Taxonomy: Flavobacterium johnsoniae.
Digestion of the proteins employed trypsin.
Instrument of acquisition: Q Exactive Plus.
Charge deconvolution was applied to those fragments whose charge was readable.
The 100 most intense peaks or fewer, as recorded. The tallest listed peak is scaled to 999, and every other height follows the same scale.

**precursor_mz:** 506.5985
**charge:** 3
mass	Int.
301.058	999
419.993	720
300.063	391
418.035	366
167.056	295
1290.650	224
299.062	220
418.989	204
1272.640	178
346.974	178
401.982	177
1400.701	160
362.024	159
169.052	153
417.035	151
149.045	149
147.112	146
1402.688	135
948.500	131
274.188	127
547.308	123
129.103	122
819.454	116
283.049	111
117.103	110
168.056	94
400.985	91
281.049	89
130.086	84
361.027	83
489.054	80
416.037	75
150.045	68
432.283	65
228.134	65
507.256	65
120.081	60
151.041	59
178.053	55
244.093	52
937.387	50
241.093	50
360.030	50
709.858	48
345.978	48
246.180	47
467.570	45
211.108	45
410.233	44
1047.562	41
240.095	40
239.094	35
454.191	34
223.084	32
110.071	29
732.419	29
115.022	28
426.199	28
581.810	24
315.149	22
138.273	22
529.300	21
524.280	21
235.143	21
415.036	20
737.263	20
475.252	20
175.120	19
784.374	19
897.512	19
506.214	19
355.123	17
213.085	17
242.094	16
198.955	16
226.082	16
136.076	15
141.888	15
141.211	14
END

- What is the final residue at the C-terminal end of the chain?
  Lysine (K).

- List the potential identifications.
  VQENVESGKN[Deamidated]SVVK
Probability correct: 99%

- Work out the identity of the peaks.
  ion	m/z
y1 +K	147.112
y2 +V	246.180
y4 +SV	432.283
y5 +N[Deamidated]	547.308
y7 +GK	732.419
y8 +S	819.454
y8++	410.233
y9 +E	948.500
y10 +V	1047.562
y10++	524.280
y12 +EN	1290.650
y13++ +Q	709.858
b2 +VQ	228.134
y1-H2O	129.103
y1-NH3	130.086
y5-H2O	529.300
y12-H2O	1272.640
y13-H2O	1400.701
b2-NH3	211.108
b4-NH3	454.191